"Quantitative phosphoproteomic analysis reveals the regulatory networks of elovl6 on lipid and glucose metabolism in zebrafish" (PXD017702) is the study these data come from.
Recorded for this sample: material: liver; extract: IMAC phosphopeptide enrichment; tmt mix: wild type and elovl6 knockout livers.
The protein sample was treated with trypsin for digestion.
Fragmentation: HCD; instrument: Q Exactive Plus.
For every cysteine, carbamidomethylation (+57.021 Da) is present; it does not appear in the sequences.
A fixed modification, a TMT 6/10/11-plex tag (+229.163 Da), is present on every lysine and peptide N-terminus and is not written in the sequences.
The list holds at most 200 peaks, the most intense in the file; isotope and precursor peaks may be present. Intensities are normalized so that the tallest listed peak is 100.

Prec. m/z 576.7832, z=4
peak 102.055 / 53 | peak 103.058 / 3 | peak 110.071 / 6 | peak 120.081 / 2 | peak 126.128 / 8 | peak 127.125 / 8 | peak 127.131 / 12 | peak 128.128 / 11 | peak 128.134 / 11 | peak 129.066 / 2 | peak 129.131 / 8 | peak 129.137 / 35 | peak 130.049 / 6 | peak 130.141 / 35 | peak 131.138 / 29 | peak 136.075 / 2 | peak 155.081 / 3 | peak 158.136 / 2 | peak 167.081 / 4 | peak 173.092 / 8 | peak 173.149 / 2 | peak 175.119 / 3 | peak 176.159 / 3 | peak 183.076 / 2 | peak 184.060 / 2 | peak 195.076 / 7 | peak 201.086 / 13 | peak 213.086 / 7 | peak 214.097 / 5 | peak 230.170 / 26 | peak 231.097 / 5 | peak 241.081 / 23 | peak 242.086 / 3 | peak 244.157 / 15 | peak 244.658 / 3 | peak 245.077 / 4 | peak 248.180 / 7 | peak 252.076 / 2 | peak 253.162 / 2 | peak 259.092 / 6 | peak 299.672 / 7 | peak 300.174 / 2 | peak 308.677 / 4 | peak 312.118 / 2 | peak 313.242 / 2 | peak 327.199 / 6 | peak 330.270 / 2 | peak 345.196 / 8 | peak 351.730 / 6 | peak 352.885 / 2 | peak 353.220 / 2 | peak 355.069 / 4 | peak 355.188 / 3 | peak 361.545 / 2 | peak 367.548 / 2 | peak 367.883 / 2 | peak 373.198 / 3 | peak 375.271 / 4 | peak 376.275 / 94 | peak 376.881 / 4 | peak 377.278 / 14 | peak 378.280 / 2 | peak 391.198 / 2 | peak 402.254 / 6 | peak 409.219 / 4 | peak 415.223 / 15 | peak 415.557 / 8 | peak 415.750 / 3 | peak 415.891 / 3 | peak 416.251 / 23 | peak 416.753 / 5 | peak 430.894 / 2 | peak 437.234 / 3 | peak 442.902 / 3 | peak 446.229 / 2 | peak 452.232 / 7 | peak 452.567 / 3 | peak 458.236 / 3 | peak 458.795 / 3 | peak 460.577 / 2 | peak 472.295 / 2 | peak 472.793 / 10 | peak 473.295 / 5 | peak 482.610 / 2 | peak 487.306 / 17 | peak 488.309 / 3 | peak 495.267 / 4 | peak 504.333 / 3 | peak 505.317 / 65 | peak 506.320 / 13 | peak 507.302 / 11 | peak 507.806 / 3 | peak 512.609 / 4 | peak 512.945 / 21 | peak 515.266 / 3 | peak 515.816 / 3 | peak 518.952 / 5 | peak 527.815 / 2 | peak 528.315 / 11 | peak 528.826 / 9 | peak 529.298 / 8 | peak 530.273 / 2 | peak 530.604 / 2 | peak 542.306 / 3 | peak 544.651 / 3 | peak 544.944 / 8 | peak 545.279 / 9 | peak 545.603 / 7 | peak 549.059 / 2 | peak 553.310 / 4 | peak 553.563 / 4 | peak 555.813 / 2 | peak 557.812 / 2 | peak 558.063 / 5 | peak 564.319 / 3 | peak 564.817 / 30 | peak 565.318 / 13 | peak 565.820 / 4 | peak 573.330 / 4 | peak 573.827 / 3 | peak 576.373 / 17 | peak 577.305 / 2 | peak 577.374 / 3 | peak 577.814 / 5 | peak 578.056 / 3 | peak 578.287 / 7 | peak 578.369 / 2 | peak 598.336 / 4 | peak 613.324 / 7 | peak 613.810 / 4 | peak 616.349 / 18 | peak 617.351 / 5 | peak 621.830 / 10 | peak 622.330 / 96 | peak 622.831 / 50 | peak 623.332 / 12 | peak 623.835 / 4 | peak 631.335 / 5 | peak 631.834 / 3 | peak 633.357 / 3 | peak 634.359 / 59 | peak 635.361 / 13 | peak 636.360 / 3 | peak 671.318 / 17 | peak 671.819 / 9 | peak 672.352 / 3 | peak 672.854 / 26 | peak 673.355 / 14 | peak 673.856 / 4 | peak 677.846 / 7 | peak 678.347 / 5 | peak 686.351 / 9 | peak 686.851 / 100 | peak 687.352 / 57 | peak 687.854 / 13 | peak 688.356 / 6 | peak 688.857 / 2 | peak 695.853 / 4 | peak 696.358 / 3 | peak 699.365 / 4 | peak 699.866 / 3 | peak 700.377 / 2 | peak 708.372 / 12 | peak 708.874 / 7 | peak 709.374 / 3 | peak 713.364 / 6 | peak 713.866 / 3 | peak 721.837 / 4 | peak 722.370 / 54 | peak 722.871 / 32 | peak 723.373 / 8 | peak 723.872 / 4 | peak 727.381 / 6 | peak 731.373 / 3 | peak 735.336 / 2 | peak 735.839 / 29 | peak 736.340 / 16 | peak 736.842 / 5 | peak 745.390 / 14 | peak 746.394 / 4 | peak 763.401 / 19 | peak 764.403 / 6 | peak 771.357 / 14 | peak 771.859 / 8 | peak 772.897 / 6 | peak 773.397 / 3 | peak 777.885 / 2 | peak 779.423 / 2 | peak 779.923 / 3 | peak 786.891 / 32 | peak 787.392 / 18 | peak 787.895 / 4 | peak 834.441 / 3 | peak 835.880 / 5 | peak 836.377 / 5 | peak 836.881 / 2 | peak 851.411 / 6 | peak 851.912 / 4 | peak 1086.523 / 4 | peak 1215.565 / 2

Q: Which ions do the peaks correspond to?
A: 376.275 y_1 +K, 505.317 y_2 +E, 253.162 y_2^2+, 634.359 y_3 +E, 763.401 y_4 +E, 834.441 y_5 +A, 345.196 b_1 +D, 351.730 b_2^2+ +K, 416.251 b_3^2+ +E, 472.793 b_4^2+ +I, 613.810 b_6^2+ +S[+79.9663]D, 671.318 b_7^2+ +D, 735.839 b_8^2+ +E, 771.357 b_9^2+ +A, 835.880 b_10^2+ +E, 487.306 y_2-H2O, 244.157 y_2-H2O^2+, 616.349 y_3-H2O, 308.677 y_3-H2O^2+, 745.390 y_4-H2O, 373.198 y_4-H2O^2+, 507.302 b_5-H3PO4^2+, 564.817 b_6-H3PO4^2+, 622.330 b_7-H3PO4^2+, 686.851 b_8-H3PO4^2+, 722.370 b_9-H3PO4^2+, 786.891 b_10-H3PO4^2+, 851.411 b_11-H3PO4^2+, 173.092 int EA-CO, 183.076 int EA-H2O, 201.086 int EA, 231.097 int EE-CO, 241.081 int EE-H2O, 245.077 int DE, 259.092 int EE, 102.055 Imm-E, 230.170 cleaved tag, 126.128 reporter ion, 127.125 reporter ion, 127.131 reporter ion, 128.128 reporter ion, 128.134 reporter ion, 129.131 reporter ion, 129.137 reporter ion, 130.141 reporter ion, 131.138 reporter ion, 103.058 Imm-E iso1, 242.086 int EE-H2O iso1, 244.658 y_2-H2O^2+ iso1, 377.278 y_1 iso1, 378.280 y_1 iso2, 416.753 b_3^2+ iso1, 473.295 b_4^2+ iso1, 488.309 y_2-H2O iso1, 506.320 y_2 iso1, 507.806 b_5-H3PO4^2+ iso1, 565.318 b_6-H3PO4^2+ iso1, 565.820 b_6-H3PO4^2+ iso2, 617.351 y_3-H2O iso1, 622.831 b_7-H3PO4^2+ iso1, 623.332 b_7-H3PO4^2+ iso2, 623.835 b_7-H3PO4^2+ iso3, 635.361 y_3 iso1, 636.360 y_3 iso2, 671.819 b_7^2+ iso1, 687.352 b_8-H3PO4^2+ iso1, 687.854 b_8-H3PO4^2+ iso2, 688.356 b_8-H3PO4^2+ iso3, 722.871 b_9-H3PO4^2+ iso1, 723.373 b_9-H3PO4^2+ iso2, 723.872 b_9-H3PO4^2+ iso3, 736.340 b_8^2+ iso1, 736.842 b_8^2+ iso2, 746.394 y_4-H2O iso1, 764.403 y_4 iso1, 771.859 b_9^2+ iso1, 787.392 b_10-H3PO4^2+ iso1, 787.895 b_10-H3PO4^2+ iso2, 836.377 b_10^2+ iso1, 836.881 b_10^2+ iso2, 851.912 b_11-H3PO4^2+ iso1

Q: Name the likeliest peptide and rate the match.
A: DKEIS[+79.9663]DDEAEEEK [near certain, 99%]